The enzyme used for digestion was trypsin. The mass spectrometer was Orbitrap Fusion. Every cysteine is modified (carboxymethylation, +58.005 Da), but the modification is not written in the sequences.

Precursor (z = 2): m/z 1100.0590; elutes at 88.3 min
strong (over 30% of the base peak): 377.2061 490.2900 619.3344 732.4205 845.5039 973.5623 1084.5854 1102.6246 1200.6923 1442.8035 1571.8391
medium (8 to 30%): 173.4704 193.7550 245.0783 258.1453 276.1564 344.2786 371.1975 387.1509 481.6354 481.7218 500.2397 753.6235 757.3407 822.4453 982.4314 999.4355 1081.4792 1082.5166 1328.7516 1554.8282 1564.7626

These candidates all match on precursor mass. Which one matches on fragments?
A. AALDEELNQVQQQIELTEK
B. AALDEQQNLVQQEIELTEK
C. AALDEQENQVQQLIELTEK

Answer: C

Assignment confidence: very high, 99%
Annotated peaks:
ion	m/z
int. DE	245.08
y2-H2O	258.15
y2	276.16
b4	371.20
y3	377.21
int. EQE	387.15
y4	490.29
b5	500.24
y5	619.33
y6	732.42
b7	757.34
y7	845.50
y8	973.56
b9	999.44
b10-NH3	1081.48
y9-NH3	1084.59
y10	1200.69
y11	1328.75
y12	1442.80
y13	1571.84